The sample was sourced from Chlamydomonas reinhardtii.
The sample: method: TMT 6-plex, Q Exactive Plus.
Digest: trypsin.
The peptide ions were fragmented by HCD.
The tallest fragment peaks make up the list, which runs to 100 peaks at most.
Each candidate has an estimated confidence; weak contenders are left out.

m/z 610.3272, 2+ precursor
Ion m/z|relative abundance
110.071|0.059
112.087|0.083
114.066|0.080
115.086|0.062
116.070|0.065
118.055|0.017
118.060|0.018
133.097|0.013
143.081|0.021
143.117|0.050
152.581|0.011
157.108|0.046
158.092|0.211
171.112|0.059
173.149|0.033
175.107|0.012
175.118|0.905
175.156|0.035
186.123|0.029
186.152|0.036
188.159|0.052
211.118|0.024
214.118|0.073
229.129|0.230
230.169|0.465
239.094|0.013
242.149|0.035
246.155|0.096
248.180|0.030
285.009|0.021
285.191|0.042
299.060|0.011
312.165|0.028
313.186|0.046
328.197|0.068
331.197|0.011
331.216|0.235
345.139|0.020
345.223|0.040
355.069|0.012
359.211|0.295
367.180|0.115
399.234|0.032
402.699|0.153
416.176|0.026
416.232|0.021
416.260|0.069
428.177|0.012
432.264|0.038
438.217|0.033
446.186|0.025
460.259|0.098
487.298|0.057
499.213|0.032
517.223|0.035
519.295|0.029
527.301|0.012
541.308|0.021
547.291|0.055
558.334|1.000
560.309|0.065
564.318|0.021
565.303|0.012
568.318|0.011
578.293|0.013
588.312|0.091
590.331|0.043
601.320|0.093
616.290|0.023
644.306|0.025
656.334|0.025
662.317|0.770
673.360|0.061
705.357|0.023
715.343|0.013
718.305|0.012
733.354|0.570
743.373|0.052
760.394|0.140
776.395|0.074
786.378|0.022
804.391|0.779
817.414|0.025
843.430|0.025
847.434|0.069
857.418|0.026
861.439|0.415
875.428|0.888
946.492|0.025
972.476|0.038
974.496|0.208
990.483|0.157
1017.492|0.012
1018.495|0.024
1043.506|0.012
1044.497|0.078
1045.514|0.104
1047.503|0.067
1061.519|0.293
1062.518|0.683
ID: [TMT6plex]-ETSDAAAVAR 99%
Modifications: a TMT 6/10/11-plex tag on the N-terminus
Calculated monoisotopic mass: 1218.6407 Da
Precursor mass error: -0.7 ppm
Matched intensity: 74%
Bond coverage: 9 of 9
Species: Chlamydomonas reinhardtii
Neutral mass: 1218.640 Da
Peak identities: 175.118 -> y1; 246.155 -> y2; 345.223 -> y3; 416.260 -> y4; 487.298 -> y5; 558.334 -> y6; 673.360 -> y7; 760.394 -> y8; 861.439 -> y9; 359.211 -> b1; 460.259 -> b2; 547.291 -> b3; 662.317 -> b4; 733.354 -> b5; 804.391 -> b6; 875.428 -> b7; 974.496 -> b8; 157.108 -> y1-18; 158.092 -> y1-17; 229.129 -> y2-17; 328.197 -> y3-17; 399.234 -> y4-17; 541.308 -> y6-17; 656.334 -> y7-17; 843.430 -> y9-18; 644.306 -> b4-18; 715.343 -> b5-18; 786.378 -> b6-18; 857.418 -> b7-18; 331.216 -> a1; 432.264 -> a2; 519.295 -> a3; 705.357 -> a5; 776.395 -> a6; 847.434 -> a7; 601.320 -> parent-18^2+; 115.086 -> internal AA-28; 143.081 -> internal AA; 143.117 -> internal AV-28; 171.112 -> internal AV; 214.118 -> internal AAA; 242.149 -> internal AAV; 313.186 -> internal AAAV; 345.139 -> internal SDAA; 112.087 -> immonium R-17; 230.169 -> tag ion